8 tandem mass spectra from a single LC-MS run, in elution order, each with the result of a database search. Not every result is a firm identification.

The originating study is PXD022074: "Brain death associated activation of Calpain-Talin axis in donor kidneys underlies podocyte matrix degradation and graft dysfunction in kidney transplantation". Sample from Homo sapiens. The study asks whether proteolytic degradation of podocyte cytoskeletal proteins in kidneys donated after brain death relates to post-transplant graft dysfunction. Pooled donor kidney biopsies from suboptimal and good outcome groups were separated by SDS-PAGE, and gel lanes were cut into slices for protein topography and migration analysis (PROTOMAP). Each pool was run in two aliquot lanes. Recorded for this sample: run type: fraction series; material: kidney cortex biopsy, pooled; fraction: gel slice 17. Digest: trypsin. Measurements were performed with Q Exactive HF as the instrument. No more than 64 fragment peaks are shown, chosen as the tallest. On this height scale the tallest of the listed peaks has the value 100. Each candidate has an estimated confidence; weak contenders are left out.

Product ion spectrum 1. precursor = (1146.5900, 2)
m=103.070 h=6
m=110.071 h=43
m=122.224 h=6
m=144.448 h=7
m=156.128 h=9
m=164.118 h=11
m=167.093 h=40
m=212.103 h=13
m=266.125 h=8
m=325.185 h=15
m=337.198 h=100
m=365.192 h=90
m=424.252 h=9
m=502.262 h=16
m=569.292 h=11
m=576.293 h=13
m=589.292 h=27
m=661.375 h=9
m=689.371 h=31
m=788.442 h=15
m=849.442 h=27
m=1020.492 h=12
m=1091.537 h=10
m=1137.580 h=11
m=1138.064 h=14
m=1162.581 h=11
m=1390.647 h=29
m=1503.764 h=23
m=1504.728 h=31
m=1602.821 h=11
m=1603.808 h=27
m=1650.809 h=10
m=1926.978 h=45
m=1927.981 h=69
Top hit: VAGHPNIVINN[+0.9840]AAGNFISPTER, 40% / VAGHPNIVINNAAGNFISPTER with an M+1 precursor, 20% / VAGHPNIVIN[+0.9840]NAAGNFISPTER, 20%
Peak assignments (first sequence): Imm-H = 110.071; PN internal = 212.103; AGH internal = 266.125; PNI internal = 325.185; a4 = 337.198; b4 = 365.192; PNIV internal = 424.252; y4 = 502.262; b6 = 576.293; y5 = 589.292; a7 = 661.375; b7 = 689.371; b8 = 788.442; y7 = 849.442; y9 = 1020.492; y10 = 1091.537; precursor-H2O^2 = 1137.580; precursor-NH3^2 = 1138.064; y11 = 1162.581; y14 = 1504.728; y15 = 1603.808; y18 = 1927.981

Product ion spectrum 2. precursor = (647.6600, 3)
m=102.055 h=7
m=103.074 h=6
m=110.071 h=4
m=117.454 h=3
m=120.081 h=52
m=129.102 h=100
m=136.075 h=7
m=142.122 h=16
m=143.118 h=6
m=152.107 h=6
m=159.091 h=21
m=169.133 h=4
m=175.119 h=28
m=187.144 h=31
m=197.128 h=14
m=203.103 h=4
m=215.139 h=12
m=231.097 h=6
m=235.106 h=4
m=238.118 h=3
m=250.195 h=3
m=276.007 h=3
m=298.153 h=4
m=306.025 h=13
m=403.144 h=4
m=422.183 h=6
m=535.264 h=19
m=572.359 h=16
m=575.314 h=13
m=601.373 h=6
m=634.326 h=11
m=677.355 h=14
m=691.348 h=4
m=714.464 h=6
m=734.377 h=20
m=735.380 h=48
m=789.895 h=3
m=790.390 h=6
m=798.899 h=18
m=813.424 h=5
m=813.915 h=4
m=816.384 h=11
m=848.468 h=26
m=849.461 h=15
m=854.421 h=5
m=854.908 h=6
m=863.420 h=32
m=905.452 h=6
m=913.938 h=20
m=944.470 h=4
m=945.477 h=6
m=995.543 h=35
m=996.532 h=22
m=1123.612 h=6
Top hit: LTEENGFWYLDQIRR with an M+1 precursor, 99%
Peak assignments: Imm-E = 102.055; Imm-F = 120.081; Imm-Y = 136.075; Imm-W = 159.091; y1 = 175.119; a2 = 187.144; b2-H2O = 197.128; TE-CO internal = 203.103; b2 = 215.139; TE internal = 231.097; y4 = 572.359; y8^2 = 575.314; y10^2 = 677.355; y11^2 = 734.377; y12-H2O^2 = 789.895; y12-NH3^2 = 790.390; y12^2 = 798.899; y13-H2O^2 = 854.421; y13-NH3^2 = 854.908; y13^2 = 863.420; y14^2 = 913.938

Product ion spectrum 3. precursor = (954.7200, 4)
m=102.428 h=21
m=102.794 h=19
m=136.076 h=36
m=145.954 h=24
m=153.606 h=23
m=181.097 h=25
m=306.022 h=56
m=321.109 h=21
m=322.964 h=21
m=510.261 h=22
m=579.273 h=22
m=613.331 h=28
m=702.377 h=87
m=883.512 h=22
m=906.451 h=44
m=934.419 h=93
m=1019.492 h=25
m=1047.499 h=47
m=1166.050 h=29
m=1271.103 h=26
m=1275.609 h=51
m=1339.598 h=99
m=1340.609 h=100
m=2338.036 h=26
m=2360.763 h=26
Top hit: YC[+57.0215]VRPNSGIIDPGSTVTVSVMLQPFDYDPNEKSK with an M+2 precursor, 55%
Peak assignments: Imm-Y = 136.076; b4 = 579.273; y6 = 702.377; b8 = 934.419; b9 = 1047.499; b11 = 1275.609; y11 = 1339.598; y11 iso1 = 1340.609

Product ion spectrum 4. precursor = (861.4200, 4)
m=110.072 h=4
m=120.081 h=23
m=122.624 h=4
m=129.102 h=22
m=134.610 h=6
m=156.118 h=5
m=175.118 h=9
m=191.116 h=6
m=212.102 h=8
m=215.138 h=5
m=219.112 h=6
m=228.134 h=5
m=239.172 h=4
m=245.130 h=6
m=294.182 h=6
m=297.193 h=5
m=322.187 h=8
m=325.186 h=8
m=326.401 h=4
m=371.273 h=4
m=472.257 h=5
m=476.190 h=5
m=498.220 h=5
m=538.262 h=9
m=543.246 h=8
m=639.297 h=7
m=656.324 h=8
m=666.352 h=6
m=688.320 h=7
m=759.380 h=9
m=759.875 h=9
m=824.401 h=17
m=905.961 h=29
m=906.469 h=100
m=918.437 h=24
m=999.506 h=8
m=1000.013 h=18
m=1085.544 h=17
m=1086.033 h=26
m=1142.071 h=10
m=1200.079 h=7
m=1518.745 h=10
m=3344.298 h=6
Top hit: FPGGLSEPEEDIGDTAVREVFEETGIKSEFR with an M+2 precursor, 90%
Peak assignments: Imm-F = 120.081; y1 = 175.118; PGG internal = 212.102; GGL internal = 228.134; b2 = 245.130; y2 = 322.187; PGGL internal = 325.186; b5 = 472.257; y4 = 538.262; y5 = 666.352; b7 = 688.320; y24^3 = 918.437; y17^2 = 999.506; y17^2 iso1 = 1000.013; y19^2 = 1085.544; y20^2 = 1142.071

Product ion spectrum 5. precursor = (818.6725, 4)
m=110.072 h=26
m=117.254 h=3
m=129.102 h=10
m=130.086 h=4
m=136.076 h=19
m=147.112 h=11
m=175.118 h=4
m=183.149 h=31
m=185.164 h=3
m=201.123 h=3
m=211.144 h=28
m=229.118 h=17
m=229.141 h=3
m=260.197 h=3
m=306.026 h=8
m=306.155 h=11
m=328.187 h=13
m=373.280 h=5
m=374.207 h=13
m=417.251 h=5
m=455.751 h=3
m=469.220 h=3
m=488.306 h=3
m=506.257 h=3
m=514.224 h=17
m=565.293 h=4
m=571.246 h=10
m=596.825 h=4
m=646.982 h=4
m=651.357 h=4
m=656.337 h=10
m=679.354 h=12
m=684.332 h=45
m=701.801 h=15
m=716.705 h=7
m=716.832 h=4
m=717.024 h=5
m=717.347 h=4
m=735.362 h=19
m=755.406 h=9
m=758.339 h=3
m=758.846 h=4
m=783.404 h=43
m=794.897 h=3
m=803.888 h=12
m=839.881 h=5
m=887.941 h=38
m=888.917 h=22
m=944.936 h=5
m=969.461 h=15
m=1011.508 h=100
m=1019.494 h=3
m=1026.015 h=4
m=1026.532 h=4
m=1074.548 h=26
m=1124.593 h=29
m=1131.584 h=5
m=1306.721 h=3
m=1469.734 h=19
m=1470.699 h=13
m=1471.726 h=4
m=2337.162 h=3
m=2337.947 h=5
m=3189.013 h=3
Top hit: [+42.0106]-RAEDGIVLDLPLYPAHPQDFHEVEDLIK, 75%
Peak assignments: Imm-H = 110.072; y1-H2O = 129.102; y1-NH3 = 130.086; Imm-Y = 136.076; y1 = 147.112; LP-CO internal = 183.149; LD-CO internal = 201.123; LP internal = 211.144; LD internal = 229.118; y2 = 260.197; PAH internal = 306.155; VLD internal = 328.187; y3 = 373.280; PLY internal = 374.207; YPAH internal = 469.220; y4 = 488.306; b9^2 = 506.257; b4 = 514.224; y9^2 = 565.293; b5 = 571.246; a6 = 656.337; PLYPAH internal = 679.354; b6 = 684.332; y18^3 = 716.705; y12^2 = 735.362; a7 = 755.406; b7 = 783.404; y13-H2O^2 = 794.897; y13^2 = 803.888; y15^2 = 887.941; y16^2 = 969.461; b9 = 1011.508; y17^2 = 1026.015; y18^2 = 1074.548; b10 = 1124.593; y12 = 1469.734

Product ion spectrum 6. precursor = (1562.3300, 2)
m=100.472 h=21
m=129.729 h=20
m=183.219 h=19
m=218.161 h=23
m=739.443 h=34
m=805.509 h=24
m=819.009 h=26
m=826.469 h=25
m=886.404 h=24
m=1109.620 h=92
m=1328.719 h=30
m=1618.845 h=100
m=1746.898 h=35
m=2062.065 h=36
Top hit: GLTTVFSGIGQPAFQPDSPLPSVSPALSPVR with an M+1 precursor, 55%
Peak assignments: y7 = 739.443; y8 = 826.469; y11 = 1109.620; y20 = 2062.065

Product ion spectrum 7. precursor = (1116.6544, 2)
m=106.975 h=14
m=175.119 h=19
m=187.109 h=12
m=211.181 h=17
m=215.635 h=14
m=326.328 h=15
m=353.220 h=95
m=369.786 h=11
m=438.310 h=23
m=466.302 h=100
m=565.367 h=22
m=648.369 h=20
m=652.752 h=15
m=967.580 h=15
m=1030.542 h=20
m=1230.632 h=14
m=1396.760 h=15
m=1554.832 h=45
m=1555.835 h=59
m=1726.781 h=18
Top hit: [+26.0157]-VLNLVLPNLSLGPIDSSVLSR, 40%
Peak assignments: y1 = 175.119; SV internal = 187.109; a2 = 211.181; b3 = 353.220; a4 = 438.310; b4 = 466.302; b5 = 565.367; y6 = 648.369; y10 = 1030.542; y15 = 1554.832; y15 iso1 = 1555.835

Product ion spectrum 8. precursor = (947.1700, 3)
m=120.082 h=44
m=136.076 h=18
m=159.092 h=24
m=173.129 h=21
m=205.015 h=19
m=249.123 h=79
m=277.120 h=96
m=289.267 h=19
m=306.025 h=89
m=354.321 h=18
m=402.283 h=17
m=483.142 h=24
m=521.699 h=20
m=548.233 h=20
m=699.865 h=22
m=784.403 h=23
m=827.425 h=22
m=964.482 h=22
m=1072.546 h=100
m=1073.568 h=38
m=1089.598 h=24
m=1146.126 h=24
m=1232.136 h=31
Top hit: FEVGDIMLIRDHINLPGFSGQNPLR with an M+1 precursor, 90%
Peak assignments: Imm-F = 120.082; a2 = 249.123; b2 = 277.120; b5 = 548.233; b14^2 = 827.425; y10 = 1072.546; y19^2 = 1089.598; y20^2 = 1146.126; y22^2 = 1232.136